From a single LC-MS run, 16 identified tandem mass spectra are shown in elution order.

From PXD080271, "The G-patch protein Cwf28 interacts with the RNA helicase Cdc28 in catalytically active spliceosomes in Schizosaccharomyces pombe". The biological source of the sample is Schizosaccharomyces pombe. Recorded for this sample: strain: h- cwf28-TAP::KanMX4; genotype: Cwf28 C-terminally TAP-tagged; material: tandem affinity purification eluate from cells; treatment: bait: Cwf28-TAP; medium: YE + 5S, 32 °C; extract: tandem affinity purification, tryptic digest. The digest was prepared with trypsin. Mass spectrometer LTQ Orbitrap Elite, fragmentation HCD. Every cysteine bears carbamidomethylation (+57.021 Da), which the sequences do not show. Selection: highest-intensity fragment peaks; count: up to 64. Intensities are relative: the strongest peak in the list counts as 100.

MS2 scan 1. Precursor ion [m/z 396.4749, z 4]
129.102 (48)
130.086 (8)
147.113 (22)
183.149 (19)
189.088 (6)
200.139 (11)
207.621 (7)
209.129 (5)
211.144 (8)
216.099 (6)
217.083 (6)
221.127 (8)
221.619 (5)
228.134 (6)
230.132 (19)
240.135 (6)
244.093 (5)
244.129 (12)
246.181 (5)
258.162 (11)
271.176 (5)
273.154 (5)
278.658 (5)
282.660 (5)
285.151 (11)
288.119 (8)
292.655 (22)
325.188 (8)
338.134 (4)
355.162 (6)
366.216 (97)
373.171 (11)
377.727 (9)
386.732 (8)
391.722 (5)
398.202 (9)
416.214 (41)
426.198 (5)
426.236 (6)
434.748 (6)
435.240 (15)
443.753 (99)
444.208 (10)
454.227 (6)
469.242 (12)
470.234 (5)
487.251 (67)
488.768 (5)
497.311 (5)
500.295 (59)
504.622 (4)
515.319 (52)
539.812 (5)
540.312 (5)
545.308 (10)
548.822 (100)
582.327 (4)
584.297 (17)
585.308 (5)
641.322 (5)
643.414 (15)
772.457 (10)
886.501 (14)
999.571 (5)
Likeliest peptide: AKSEAPLNEKPATVK (prob. 0.99)
Formula: C69H119N19O23
Monoisotopic mass: 1581.8726 Da
Error: -1.3 ppm
Matched intensity: 83%
Measured neutral mass: 1581.870 Da
Identified fragments: 129.102 y1-H2O; 130.086 y1-NH3; 147.113 y1; 183.149 int(PL-CO); 189.088 int(SE-CO); 200.139 b2; 211.144 int(PL); 216.099 int(NE-CO); 217.083 int(SE); 228.134 int(LN); 244.093 int(NE); 244.129 b5^2; 246.181 y2; 258.162 y5^2; 288.119 int(SEA); 292.655 b6^2; 325.188 int(PLN); 366.216 y10^3; 377.727 y7-H2O^2; 386.732 y7^2; 398.202 b4-H2O; 416.214 b4; 426.236 int(EKPA); 434.748 y8-H2O^2; 435.240 y8-NH3^2; 443.753 y8^2; 454.227 int(PLNE); 469.242 b5-H2O; 487.251 b5; 497.311 y5-H2O; 500.295 y9^2; 504.622 y14^3; 515.319 y5; 539.812 y10-H2O^2; 540.312 y10-NH3^2; 548.822 y10^2; 582.327 int(PLNEK); 643.414 y6; 772.457 y7; 886.501 y8

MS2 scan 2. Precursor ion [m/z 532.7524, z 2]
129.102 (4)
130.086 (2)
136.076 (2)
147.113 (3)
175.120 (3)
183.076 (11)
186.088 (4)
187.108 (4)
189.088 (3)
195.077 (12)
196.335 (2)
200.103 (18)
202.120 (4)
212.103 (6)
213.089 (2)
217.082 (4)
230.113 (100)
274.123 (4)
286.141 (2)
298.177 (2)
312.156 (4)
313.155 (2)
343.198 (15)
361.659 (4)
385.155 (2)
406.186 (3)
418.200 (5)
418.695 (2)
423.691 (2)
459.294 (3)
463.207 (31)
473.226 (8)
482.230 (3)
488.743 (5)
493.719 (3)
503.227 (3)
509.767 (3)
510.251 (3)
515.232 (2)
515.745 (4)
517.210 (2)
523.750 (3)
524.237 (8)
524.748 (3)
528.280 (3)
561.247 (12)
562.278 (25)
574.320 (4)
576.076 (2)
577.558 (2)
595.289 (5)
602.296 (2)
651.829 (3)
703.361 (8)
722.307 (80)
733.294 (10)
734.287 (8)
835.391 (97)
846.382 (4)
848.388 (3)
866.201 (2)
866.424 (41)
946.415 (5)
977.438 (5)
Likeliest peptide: TQICVGCAR (prob. 0.99)
Formula: C41H73N15O14S2
Monoisotopic mass: 1063.4903 Da
Error: -0.0 ppm
Matched intensity: 63%
Measured neutral mass: 1063.490 Da
Identified fragments: 175.120 y1; 202.120 a2; 212.103 b2-H2O; 213.089 b2-NH3; 230.113 b2; 274.123 int(IC); 343.198 b3; 361.659 y6^2; 406.186 y3; 418.200 y7^2; 463.207 y4; 482.230 y8^2; 503.227 b4; 523.750 p-H2O^2; 524.237 p-NH3^2; 562.278 y5; 602.296 b5; 722.307 y6; 835.391 y7; 946.415 y8-NH3
Looks chimeric with: AQYEDIAQK, charge 2, m/z 533.26; its peaks: 147.113 y1; 200.103 b2; 459.294 y4; 574.320 y5; 703.361 y6; 866.424 y7

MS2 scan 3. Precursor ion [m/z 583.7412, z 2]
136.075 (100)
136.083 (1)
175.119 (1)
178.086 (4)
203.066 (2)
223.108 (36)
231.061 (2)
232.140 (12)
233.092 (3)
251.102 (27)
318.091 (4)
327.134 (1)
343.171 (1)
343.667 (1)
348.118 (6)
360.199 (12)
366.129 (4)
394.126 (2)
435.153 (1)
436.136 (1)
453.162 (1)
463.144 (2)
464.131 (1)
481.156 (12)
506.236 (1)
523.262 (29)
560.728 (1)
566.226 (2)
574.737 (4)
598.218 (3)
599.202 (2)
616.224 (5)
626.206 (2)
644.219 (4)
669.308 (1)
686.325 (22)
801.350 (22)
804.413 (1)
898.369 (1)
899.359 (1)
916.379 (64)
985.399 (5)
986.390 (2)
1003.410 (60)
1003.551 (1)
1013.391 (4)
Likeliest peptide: YSDDYYQGR (prob. 0.99)
Formula: C51H67N13O19
Monoisotopic mass: 1165.4676 Da
Error: +0.2 ppm
Matched intensity: 95%
Measured neutral mass: 1165.468 Da
Identified fragments: 136.075 immonium Y; 175.119 y1; 203.066 int(SD); 223.108 a2; 231.061 int(DD); 232.140 y2; 233.092 b2-H2O; 251.102 b2; 318.091 int(SDD); 327.134 int(YY); 343.171 y3-NH3; 343.667 y5^2; 348.118 b3-H2O; 360.199 y3; 366.129 b3; 394.126 int(DDY); 453.162 a4; 463.144 b4-H2O; 481.156 b4; 506.236 y4-NH3; 523.262 y4; 574.737 p-H2O^2; 616.224 a5; 626.206 b5-H2O; 644.219 b5; 686.325 y5; 801.350 y6; 898.369 y7-H2O; 899.359 y7-NH3; 916.379 y7; 985.399 y8-H2O; 986.390 y8-NH3; 1003.410 y8

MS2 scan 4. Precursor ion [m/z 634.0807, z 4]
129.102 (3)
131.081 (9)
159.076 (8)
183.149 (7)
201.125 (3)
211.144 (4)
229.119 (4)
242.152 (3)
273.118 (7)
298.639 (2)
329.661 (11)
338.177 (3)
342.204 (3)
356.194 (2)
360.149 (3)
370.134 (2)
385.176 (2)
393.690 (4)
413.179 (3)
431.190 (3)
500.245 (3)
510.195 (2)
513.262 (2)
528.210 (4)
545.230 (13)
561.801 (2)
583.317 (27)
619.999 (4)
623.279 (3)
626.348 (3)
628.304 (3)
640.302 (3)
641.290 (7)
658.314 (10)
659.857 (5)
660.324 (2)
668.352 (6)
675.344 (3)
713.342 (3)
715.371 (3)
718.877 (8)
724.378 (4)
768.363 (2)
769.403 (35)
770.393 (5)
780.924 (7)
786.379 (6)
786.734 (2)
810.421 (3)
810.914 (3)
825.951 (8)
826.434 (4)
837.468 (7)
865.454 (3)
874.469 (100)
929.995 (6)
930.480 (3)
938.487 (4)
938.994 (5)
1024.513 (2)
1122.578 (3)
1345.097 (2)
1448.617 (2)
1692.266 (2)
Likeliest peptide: SANSANLQPITTNVVNEKDAYRK (prob. 0.99)
Formula: C107H177N33O38
Monoisotopic mass: 2532.2932 Da
Error: +0.2 ppm
Matched intensity: 73%
Measured neutral mass: 2532.294 Da
Identified fragments: 129.102 y1-H2O; 131.081 a2; 159.076 b2; 183.149 int(PI-CO); 211.144 int(PI); 242.152 int(LQ); 273.118 b3; 356.194 int(NLQ); 360.149 b4; 413.179 b5-H2O; 431.190 b5; 513.262 y13^3; 528.210 b6-NH3; 545.230 b6; 561.801 y9^2; 583.317 y15^3; 626.348 int(PITTNV); 640.302 b7-H2O; 641.290 b7-NH3; 658.314 b7; 668.352 y11^2; 718.877 y12^2; 768.363 b8-H2O; 769.403 y13^2; 786.379 b8; 825.951 y14^2; 865.454 y15-H2O^2; 874.469 y15^2; 929.995 y16-NH3^2; 938.487 y16^2; 938.994 y16^2 iso1; 1122.578 y9

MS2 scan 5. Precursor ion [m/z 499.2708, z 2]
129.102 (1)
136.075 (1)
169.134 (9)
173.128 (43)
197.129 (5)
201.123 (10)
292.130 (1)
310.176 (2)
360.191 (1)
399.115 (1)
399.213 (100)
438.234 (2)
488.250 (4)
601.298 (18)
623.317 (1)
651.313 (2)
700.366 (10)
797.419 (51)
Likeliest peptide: SLPVYQYK (prob. 0.99)
Formula: C48H72N10O13
Monoisotopic mass: 996.5280 Da
Error: -1.0 ppm
Matched intensity: 99%
Measured neutral mass: 996.527 Da
Identified fragments: 129.102 y1-H2O; 136.075 immonium Y; 169.134 int(PV-CO); 173.128 a2; 197.129 int(PV); 201.123 b2; 292.130 int(YQ); 310.176 y2; 360.191 int(PVY); 399.213 y6^2; 438.234 y3; 488.250 int(PVYQ); 601.298 y4; 651.313 int(PVYQY); 700.366 y5; 797.419 y6

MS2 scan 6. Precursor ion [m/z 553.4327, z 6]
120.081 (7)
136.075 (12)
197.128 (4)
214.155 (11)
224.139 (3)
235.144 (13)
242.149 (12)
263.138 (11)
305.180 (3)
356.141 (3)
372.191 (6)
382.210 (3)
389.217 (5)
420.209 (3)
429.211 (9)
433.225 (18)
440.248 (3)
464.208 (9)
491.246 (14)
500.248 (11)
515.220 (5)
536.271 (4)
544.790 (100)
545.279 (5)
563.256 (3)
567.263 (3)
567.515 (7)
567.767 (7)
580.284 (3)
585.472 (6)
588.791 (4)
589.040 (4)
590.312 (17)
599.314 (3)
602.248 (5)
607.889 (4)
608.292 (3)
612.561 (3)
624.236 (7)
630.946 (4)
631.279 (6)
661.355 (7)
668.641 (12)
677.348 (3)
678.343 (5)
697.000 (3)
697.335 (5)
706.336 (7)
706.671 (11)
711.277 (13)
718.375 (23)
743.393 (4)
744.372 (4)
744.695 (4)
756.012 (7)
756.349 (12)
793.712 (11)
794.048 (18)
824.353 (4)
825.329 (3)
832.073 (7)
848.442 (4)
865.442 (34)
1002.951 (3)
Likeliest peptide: YVLPGHEGSVNHVDFHPHQDIILSCSSDR (prob. 0.90)
Formula: C144H215N43O46S
Monoisotopic mass: 3314.5527 Da
Error: -0.1 ppm
Matched intensity: 22%
Measured neutral mass: 3314.553 Da
Identified fragments: 120.081 immonium F; 136.075 immonium Y; 235.144 a2; 263.138 b2; 356.141 y6^2; 464.208 y4; 624.236 y5; 711.277 y6; 756.012 b20^3; 756.349 b20^3 iso1; 793.712 b21^3; 794.048 b21^3 iso1; 824.353 y7

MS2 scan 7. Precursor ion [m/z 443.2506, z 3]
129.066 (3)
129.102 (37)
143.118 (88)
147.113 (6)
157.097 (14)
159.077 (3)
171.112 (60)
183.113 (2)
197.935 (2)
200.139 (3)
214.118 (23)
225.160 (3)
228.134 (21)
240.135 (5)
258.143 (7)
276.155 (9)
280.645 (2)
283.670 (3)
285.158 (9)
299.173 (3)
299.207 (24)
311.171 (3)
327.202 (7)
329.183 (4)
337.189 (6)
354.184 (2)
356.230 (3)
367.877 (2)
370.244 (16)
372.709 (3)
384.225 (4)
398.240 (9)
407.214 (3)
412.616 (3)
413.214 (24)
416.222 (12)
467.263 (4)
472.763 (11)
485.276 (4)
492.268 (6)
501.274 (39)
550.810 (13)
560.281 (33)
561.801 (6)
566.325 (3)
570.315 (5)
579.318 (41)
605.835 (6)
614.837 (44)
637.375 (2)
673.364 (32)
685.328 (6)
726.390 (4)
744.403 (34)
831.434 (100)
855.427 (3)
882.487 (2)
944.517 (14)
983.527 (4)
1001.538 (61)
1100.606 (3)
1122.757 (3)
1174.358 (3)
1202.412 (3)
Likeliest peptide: VAGVGLSALFHEK (prob. 0.99)
Formula: C61H98N16O17
Monoisotopic mass: 1326.7296 Da
Error: +0.3 ppm
Matched intensity: 90%
Measured neutral mass: 1326.730 Da
Identified fragments: 129.066 int(AG); 129.102 y1-H2O; 143.118 a2; 147.113 y1; 157.097 int(GV); 159.077 int(SA); 171.112 b2; 200.139 a3; 214.118 int(GVG); 228.134 b3; 258.143 y2-H2O; 276.155 y2; 280.645 y4^2; 285.158 int(AGVG); 299.207 a4; 327.202 b4; 329.183 int(GLSA); 337.189 y5^2; 356.230 a5; 372.709 y6^2; 384.225 b5; 407.214 y7-H2O^2; 413.214 y3; 416.222 y7^2; 472.763 y8^2; 492.268 y9-H2O^2; 501.274 y9^2; 550.810 y10^2; 560.281 y4; 566.325 b7-H2O; 570.315 y11-H2O^2; 579.318 y11^2; 605.835 y12-H2O^2; 614.837 y12^2; 673.364 y5; 726.390 y6-H2O; 744.403 y6; 831.434 y7; 944.517 y8; 983.527 y9-H2O; 1001.538 y9; 1100.606 y10

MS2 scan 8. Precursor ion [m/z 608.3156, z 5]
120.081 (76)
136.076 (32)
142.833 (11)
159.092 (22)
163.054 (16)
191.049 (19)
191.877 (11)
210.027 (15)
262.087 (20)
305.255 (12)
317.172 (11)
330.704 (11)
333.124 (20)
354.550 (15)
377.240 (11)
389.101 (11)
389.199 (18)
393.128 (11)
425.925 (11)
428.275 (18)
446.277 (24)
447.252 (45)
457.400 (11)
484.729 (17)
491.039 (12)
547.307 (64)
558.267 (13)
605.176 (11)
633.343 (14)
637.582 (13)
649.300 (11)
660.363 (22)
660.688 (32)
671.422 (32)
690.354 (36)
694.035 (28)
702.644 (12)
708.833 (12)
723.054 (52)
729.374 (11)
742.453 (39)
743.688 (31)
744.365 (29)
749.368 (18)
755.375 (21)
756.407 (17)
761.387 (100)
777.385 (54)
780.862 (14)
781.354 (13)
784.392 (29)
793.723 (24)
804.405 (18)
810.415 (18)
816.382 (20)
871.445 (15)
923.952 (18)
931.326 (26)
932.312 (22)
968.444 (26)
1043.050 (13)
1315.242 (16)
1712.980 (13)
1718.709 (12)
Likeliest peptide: KGLFYFDSTYRPCPLKQEFIGITEK (prob. 0.90)
Formula: C142H213N33O39S
Monoisotopic mass: 3036.5419 Da
Error: -0.1 ppm
Matched intensity: 35%
Measured neutral mass: 3036.542 Da
Identified fragments: 120.081 immonium F; 136.076 immonium Y; 330.704 y6^2; 446.277 b4; 547.307 y5; 660.363 y16^3; 694.035 y17^3; 723.054 y18^3; 729.374 b12-H2O^2; 744.365 b18^3; 756.407 b6; 761.387 y19^3; 810.415 y20^3; 871.445 b7

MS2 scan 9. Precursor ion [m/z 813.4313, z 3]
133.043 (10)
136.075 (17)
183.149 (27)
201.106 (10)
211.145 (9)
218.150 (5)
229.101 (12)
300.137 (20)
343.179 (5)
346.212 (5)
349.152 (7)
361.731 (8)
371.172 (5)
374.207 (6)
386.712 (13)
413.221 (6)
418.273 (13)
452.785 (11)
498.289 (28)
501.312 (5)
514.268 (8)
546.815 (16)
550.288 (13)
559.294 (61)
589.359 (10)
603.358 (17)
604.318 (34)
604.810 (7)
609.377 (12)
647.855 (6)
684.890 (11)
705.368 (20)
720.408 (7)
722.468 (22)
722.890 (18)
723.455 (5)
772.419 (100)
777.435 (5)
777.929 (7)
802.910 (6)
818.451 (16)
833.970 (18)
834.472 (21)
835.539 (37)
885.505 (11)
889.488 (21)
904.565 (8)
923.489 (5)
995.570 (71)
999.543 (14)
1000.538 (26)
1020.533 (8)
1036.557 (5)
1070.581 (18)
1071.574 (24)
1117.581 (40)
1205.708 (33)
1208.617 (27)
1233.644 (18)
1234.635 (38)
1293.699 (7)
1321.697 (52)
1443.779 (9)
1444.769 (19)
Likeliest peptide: LELISHTEIDGIPMALTPFQGR (prob. 0.90)
Formula: C109H176N28O33S
Monoisotopic mass: 2437.2675 Da
Error: +1.9 ppm
Matched intensity: 30%
Measured neutral mass: 2437.272 Da
Identified fragments: 300.137 int(PMA); 413.221 int(IPMA); 514.268 int(PMALT); 550.288 y10-H2O^2; 559.294 y10^2; 604.318 y5; 604.810 b11^2; 705.368 y6; 818.451 y7; 889.488 y8; 923.489 b8; 1020.533 y9; 1036.557 b9; 1117.581 y10; 1208.617 b11; 1293.699 a12; 1321.697 b12
Looks chimeric with: RIPEIILCPIYANLPSELQAK, charge 3, m/z 813.45; its peaks: 218.150 y2; 772.419 y7; 835.539 b7; 885.505 y8; 995.570 b8; 999.543 y9; 1070.581 y10; 1205.708 b10; 1233.644 y11; 1443.779 y13

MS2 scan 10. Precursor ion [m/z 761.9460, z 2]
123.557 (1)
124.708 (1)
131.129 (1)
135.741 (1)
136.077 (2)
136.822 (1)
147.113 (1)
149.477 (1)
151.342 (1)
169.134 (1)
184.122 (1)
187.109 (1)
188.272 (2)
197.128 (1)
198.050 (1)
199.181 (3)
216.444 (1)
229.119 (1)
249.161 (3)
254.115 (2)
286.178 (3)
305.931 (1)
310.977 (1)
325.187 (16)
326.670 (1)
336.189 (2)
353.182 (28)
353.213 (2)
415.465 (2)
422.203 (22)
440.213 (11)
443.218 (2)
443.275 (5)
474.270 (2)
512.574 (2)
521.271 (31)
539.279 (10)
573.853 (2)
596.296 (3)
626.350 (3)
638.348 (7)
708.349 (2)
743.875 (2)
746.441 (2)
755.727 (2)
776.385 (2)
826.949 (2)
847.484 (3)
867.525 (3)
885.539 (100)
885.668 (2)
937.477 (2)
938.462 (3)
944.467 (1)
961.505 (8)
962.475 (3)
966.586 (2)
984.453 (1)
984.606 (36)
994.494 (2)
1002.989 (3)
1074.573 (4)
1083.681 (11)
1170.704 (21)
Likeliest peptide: [Gln->pyro-Glu]-QAAVSVVPSASALVIK (prob. 0.90)
Formula: C69H119N17O21
Monoisotopic mass: 1521.8766 Da
Error: +0.5 ppm
Matched intensity: 77%
Measured neutral mass: 1521.877 Da
Identified fragments: 147.113 y1; 169.134 int(VP-CO); 187.109 int(VS); 197.128 int(VP); 254.115 b3; 286.178 int(VSV); 325.187 a4; 353.182 b4; 422.203 b5-H2O; 440.213 b5; 443.275 y9^2; 521.271 b6-H2O; 539.279 b6; 638.348 b7; 867.525 y9-H2O; 885.539 y9; 966.586 y10-H2O; 984.606 y10; 1083.681 y11; 1170.704 y12

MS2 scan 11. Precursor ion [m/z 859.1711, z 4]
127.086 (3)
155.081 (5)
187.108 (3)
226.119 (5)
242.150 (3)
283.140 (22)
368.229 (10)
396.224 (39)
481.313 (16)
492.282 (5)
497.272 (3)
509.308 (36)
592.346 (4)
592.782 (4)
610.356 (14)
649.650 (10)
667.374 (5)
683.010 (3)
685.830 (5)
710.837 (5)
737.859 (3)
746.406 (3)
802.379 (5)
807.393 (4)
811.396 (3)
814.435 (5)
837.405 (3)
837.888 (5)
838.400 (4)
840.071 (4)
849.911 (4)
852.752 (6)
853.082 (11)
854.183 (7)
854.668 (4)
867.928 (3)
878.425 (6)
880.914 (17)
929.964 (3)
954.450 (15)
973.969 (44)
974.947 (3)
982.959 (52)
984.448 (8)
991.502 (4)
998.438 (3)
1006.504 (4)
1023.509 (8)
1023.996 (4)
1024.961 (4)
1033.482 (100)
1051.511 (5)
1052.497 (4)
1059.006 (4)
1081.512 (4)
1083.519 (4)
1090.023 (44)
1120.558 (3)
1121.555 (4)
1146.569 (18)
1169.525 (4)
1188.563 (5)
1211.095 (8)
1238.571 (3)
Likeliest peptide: VSPANFALSAEETAVPDIAMLHPESADFQTFK (prob. 0.90)
Formula: C154H233N37O50S
Monoisotopic mass: 3432.6548 Da
Error: +0.2 ppm
Matched intensity: 15%
Measured neutral mass: 3432.655 Da
Identified fragments: 187.108 b2; 649.650 y17^3; 802.379 y14-H2O^2; 811.396 y14^2; 838.400 y7-H2O; 854.668 p-H2O^4; 867.928 y15^2; 973.969 y17^2; 1023.509 y18^2; 1059.006 y19^2; 1169.525 y10; 1238.571 y22^2

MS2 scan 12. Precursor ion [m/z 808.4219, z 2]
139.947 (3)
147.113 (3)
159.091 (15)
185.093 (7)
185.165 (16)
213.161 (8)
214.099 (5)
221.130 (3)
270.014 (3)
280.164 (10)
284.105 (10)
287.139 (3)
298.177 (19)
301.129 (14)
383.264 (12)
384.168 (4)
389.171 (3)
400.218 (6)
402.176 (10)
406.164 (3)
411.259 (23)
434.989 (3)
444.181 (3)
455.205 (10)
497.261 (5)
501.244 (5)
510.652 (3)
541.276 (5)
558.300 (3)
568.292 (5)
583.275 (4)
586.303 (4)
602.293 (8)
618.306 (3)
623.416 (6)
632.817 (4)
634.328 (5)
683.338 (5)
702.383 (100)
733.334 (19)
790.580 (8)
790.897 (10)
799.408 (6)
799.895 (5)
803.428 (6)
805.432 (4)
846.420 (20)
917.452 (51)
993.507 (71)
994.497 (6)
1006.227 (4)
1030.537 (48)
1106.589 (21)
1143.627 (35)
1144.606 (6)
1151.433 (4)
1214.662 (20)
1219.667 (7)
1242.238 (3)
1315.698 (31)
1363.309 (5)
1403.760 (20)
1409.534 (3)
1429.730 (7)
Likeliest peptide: WNTALIALMTYYR (prob. 0.99)
Formula: C76H114N18O19S
Monoisotopic mass: 1614.8228 Da
Error: +4.0 ppm
Matched intensity: 43%
Measured neutral mass: 1614.829 Da
Identified fragments: 159.091 immonium W; 284.105 b2-NH3; 301.129 b2; 384.168 b3-H2O; 400.218 int(NTAL); 402.176 b3; 455.205 b4-H2O; 501.244 y3; 558.300 a5; 568.292 b5-H2O; 586.303 b5; 602.293 y4; 733.334 y5; 799.408 p-H2O^2; 799.895 p-NH3^2; 846.420 y6; 917.452 y7; 1030.537 y8; 1143.627 y9; 1214.662 y10; 1315.698 y11; 1429.730 y12

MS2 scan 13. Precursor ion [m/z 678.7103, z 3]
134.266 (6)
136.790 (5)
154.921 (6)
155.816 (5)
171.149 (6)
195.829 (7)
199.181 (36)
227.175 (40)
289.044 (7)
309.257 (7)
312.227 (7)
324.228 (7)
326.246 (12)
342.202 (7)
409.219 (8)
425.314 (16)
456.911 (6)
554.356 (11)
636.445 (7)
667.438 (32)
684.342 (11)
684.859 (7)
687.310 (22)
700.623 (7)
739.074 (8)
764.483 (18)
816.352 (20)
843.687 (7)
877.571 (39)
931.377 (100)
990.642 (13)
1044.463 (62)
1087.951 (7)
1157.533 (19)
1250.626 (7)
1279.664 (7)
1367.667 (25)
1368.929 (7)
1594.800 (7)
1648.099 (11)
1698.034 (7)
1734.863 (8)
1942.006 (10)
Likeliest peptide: ILVVIEPLLIDEDYYAR (prob. 0.99)
Formula: C96H152N20O28
Monoisotopic mass: 2033.1085 Da
Error: +0.3 ppm
Matched intensity: 74%
Measured neutral mass: 2033.109 Da
Identified fragments: 199.181 a2; 227.175 b2; 312.227 int(LVV); 324.228 int(PLL); 326.246 b3; 342.202 int(VIE); 409.219 y3; 425.314 b4; 667.438 b6; 684.342 y11^2; 687.310 y5; 764.483 b7; 816.352 y6; 877.571 b8; 931.377 y7; 990.642 b9; 1044.463 y8; 1157.533 y9; 1367.667 y11

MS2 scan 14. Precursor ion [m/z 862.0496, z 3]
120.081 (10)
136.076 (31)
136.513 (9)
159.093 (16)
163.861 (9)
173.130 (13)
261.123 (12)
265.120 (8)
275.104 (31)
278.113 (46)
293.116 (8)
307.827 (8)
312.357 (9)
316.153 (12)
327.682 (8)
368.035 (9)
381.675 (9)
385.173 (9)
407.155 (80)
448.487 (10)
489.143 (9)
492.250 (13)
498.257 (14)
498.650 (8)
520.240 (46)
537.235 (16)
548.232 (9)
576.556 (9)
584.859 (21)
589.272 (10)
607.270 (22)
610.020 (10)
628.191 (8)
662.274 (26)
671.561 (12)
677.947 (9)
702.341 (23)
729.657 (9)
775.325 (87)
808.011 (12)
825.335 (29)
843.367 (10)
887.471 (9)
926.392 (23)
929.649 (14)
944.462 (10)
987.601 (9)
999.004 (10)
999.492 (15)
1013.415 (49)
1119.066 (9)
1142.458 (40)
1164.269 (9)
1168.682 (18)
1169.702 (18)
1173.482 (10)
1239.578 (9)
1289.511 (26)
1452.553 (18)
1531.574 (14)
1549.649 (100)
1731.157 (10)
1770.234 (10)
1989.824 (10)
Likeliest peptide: [Acetyl]-SYNISLDSLPYFESTYNEEDR (prob. 0.99)
Formula: C114H162N26O43
Monoisotopic mass: 2583.1289 Da
Error: -0.7 ppm
Matched intensity: 59%
Measured neutral mass: 2583.127 Da
Identified fragments: 120.081 immonium F; 136.076 immonium Y; 261.123 int(PY); 265.120 a2; 275.104 b2-H2O; 278.113 int(YN); 293.116 b2; 316.153 int(SLD); 407.155 b3; 520.240 b4; 537.235 int(PYFE); 548.232 y4; 607.270 b5; 662.274 y5; 702.341 b6-H2O; 775.325 y12^2; 825.335 y6; 926.392 y7; 1013.415 y8; 1142.458 y9; 1549.649 y12

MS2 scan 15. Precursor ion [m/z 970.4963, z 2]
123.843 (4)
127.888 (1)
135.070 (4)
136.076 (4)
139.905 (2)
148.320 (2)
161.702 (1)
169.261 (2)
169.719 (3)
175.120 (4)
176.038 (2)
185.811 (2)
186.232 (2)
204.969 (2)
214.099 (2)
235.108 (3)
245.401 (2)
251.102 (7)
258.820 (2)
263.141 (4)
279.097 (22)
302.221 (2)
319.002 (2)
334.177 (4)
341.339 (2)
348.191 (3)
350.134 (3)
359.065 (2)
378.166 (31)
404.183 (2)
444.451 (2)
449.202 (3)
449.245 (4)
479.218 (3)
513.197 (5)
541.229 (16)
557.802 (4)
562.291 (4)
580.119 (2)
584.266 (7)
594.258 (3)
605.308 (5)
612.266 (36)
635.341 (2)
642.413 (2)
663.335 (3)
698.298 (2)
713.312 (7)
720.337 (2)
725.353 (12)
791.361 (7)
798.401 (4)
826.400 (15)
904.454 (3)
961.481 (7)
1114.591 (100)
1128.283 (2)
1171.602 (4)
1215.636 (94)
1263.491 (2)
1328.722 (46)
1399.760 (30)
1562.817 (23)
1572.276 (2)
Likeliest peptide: DYVYAITPLLADALMDR (prob. 0.99)
Formula: C88H138N20O27S
Monoisotopic mass: 1938.9761 Da
Error: +1.0 ppm
Matched intensity: 82%
Measured neutral mass: 1938.978 Da
Identified fragments: 136.076 immonium Y; 175.120 y1; 235.108 int(YA); 251.102 a2; 263.141 int(YV); 279.097 b2; 334.177 int(VYA); 348.191 int(YAI); 378.166 b3; 541.229 b4; 557.802 y10^2; 594.258 b5-H2O; 605.308 y5; 612.266 b5; 720.337 y6; 725.353 b6; 798.401 a7; 826.400 b7; 904.454 y8; 961.481 p-H2O^2; 1114.591 y10; 1215.636 y11; 1328.722 y12; 1399.760 y13; 1562.817 y14

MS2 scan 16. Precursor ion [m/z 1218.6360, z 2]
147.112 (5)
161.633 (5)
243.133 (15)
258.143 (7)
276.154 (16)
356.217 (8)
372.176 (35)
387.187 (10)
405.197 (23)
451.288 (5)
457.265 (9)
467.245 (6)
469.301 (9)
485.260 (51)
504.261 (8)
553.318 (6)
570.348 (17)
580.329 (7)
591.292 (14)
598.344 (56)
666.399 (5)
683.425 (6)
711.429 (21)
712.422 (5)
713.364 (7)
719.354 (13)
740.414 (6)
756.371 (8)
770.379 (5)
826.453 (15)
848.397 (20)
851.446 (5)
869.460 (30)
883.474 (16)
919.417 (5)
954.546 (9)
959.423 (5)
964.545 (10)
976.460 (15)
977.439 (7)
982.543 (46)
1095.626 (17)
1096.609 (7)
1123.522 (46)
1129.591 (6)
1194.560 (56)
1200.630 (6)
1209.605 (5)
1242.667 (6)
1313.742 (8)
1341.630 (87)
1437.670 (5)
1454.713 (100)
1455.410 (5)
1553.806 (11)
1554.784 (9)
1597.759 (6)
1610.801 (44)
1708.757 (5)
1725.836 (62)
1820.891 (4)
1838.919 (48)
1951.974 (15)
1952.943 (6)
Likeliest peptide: LEELLLDGVLFAFQEQSVEEK (prob. 0.99)
Formula: C111H174N24O37
Monoisotopic mass: 2435.2472 Da
Error: +4.2 ppm
Matched intensity: 82%
Measured neutral mass: 2435.257 Da
Identified fragments: 147.112 y1; 243.133 b2; 258.143 y2-H2O; 276.154 y2; 356.217 int(ELL); 372.176 b3; 387.187 y3-H2O; 405.197 y3; 457.265 a4; 467.245 b4-H2O; 469.301 int(ELLL); 485.260 b4; 504.261 y4; 570.348 a5; 580.329 b5-H2O; 591.292 y5; 598.344 b5; 711.429 b6; 719.354 y6; 826.453 b7; 848.397 y7; 883.474 b8; 954.546 a9; 959.423 y8-NH3; 976.460 y8; 982.543 b9; 1095.626 b10; 1123.522 y9; 1194.560 y10; 1313.742 b12; 1341.630 y11; 1454.713 y12; 1610.801 y14; 1725.836 y15; 1820.891 y16-H2O; 1838.919 y16